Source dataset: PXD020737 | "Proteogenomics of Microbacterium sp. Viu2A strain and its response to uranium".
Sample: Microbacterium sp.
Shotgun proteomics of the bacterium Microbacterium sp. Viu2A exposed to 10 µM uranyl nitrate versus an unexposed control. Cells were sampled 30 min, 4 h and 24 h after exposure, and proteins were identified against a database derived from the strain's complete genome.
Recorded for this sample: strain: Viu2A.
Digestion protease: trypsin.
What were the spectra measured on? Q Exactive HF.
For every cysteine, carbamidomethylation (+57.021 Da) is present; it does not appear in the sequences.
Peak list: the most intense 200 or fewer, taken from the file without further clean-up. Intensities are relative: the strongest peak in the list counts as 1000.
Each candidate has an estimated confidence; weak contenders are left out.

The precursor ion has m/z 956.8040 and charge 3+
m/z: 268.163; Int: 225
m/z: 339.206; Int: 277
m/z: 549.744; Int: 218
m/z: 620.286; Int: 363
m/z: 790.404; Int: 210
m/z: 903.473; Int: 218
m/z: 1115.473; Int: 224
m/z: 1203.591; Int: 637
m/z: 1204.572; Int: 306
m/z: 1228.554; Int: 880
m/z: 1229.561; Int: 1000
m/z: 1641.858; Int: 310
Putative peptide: RGDADAAENQSLPAVAVGDQLAVSDAEAK
Assignment confidence: 0.60
Precursor neutral mass: 2867.390 Da
Peak annotations:
PAV internal	268.16
y6+	620.29
y8+	790.40
y9+	903.47
b11+	1115.47
y12+	1203.59
b12+	1228.55
b12+ 13C	1229.56